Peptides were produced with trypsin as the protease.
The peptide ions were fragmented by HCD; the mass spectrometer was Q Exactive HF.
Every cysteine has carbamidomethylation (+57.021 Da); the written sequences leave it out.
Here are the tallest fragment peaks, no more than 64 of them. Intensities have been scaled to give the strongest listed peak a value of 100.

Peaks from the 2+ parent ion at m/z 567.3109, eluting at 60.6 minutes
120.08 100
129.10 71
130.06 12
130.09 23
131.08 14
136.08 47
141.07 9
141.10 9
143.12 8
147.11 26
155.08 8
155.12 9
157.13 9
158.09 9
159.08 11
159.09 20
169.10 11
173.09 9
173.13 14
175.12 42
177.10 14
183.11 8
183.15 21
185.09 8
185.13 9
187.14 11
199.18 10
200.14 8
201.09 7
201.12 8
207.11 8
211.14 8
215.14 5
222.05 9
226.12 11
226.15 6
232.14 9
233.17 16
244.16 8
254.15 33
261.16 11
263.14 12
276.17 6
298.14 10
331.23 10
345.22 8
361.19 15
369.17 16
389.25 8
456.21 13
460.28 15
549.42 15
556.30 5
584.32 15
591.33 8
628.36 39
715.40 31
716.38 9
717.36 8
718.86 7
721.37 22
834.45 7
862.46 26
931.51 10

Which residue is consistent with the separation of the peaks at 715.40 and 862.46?
Gap 147.06: phenylalanine (F), residue mass 147.07.

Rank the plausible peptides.
1. GTLFSPAEALK	confident

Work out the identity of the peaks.
120.08 (imm(F)), 129.10 (y1-H2O), 628.36 (y6), 254.15 (b3-H2O), 715.40 (y7), 147.11 (y1), 862.46 (y8), 130.09 (y1-NH3), 369.17 (int PAEA), 131.08 (a2), 159.08 (b2), 298.14 (int PAE), 331.23 (y3), 141.07 (b2-H2O), 244.16 (a3)

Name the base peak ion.
m/z 120.08 is due to imm(F), that is, the immonium ion of phenylalanine.

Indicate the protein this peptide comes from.
Enoyl-CoA delta isomerase 1, mitochondrial (Eci1, P42125), residues 196 to 206.

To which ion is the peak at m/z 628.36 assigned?
m/z 628.36 is y6: the last 6 residues (PAEALK), charge 1+.

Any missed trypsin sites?
No site was missed.